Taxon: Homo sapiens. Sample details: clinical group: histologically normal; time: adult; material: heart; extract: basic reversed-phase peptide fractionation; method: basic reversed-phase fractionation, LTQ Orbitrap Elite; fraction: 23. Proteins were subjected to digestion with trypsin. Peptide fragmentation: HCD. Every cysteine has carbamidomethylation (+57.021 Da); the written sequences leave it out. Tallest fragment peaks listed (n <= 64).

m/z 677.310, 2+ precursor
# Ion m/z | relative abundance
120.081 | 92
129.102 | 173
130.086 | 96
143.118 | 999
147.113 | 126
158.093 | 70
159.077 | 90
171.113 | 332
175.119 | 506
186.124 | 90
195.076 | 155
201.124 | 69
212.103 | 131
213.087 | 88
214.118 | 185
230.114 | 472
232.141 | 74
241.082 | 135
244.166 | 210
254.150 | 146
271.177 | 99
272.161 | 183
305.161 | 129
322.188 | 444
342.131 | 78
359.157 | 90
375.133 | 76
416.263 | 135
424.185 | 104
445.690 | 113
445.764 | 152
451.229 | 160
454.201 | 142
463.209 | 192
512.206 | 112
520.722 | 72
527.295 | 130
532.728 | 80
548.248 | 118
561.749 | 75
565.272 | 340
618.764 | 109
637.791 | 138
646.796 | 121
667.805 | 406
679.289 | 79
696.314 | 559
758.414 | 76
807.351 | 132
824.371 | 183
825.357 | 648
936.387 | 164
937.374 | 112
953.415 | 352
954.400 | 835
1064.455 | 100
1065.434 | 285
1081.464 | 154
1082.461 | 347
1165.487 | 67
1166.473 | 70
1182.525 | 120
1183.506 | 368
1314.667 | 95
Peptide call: GITQEQ(deam)MNEFR
Confidence: near certain, 98%
Alternatives: none
PTMs: deamidation on Q6
Chemical formula: C56H88N16O21S
Intensity explained: 65%
Bond coverage: 9 of 10
Source protein: Alpha-actinin-2 (ACTN2, P35609)
Position in protein: 749-759
Protein's organism: Homo sapiens
Residues whose order the peaks leave open: G1-I2
Peaks accounted for: 120.081 = Imm-F, 143.118 = a2, 158.093 = y1-NH3, 171.113 = b2, 175.119 = y1, 212.103 = int(TQ-H2O), 230.114 = int(TQ), 244.166 = a3, 254.150 = b3-H2O, 272.161 = b3, 305.161 = y2-NH3, 322.188 = y2, 359.157 = int(TQE), 375.133 = int(Q(deam)MN), 451.229 = y3, 532.728 = y8-H2O^2+, 548.248 = y4-NH3, 565.272 = y4, 679.289 = y5-NH3, 696.314 = y5, 807.351 = y6-H2O, 825.357 = y6, 936.387 = y7-H2O, 937.374 = y7-NH3, 954.400 = y7, 1064.455 = y8-H2O, 1065.434 = y8-NH3, 1082.461 = y8, 1165.487 = y9-H2O, 1166.473 = y9-NH3, 1183.506 = y9